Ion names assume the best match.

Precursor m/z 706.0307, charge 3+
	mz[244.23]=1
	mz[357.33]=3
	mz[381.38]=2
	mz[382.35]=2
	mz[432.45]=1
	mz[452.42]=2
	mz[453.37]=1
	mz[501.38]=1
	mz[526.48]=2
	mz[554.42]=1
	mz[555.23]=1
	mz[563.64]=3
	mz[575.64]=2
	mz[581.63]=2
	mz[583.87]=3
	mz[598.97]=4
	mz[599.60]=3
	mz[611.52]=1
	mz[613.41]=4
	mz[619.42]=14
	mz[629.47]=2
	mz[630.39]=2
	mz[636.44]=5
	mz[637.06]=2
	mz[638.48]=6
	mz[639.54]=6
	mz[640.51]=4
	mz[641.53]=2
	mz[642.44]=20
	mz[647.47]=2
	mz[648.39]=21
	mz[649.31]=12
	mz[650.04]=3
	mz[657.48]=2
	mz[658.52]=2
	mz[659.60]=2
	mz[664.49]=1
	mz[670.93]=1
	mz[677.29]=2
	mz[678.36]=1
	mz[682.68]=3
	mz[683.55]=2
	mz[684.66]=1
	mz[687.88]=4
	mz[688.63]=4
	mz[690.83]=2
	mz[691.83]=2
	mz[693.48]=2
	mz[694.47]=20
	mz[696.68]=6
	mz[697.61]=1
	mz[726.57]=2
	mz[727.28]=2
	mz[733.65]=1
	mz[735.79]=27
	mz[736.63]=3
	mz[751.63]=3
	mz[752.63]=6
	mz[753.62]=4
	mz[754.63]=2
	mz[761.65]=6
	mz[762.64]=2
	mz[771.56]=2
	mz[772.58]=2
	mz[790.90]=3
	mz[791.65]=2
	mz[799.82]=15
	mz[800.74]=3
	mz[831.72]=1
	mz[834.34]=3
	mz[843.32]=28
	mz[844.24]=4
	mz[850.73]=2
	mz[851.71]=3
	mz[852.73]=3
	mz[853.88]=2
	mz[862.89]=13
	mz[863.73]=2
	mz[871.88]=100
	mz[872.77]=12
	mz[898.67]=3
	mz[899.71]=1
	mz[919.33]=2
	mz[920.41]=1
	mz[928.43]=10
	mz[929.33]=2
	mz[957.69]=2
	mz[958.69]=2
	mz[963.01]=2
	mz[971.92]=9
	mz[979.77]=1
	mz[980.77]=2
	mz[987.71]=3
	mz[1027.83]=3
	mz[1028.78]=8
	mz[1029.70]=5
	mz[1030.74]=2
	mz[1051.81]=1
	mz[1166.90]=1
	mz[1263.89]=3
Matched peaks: 598.97 is y10^2+; 619.42 is y17^3+ or a7; 648.39 is y18^3+; 735.79 is y13^2+; 799.82 is y14^2+; 843.32 is y15^2+; 862.89 is y16-H2O^2+ or y16-NH3^2+; 871.88 is y16^2+; 898.67 is y7; 899.71 is y7 isotope; 928.43 is y17^2+; 971.92 is y18^2+ or b19^2+
Peptide: SSSIGSQATTAQVHPQLFTR
Confidence: 0.99
Modifications: none | Chemical formula: C90H146N28O31 | Precursor mass error: -0.3 ppm

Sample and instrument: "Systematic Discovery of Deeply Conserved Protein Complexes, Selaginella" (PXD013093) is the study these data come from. The biological source of the sample is Selaginella moellendorffii. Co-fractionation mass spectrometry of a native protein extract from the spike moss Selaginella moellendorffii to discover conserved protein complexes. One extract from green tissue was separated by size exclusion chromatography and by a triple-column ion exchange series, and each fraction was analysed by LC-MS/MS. Conditions of this sample: run type: fraction series; material: green tissue; extract: native protein extract, size exclusion chromatography; fraction: SEC fraction 26. Enzyme used for proteolysis: trypsin. MS instrument: Orbitrap Fusion Lumos. Fragments were measured at unit resolution, so match them within 0.5 m/z.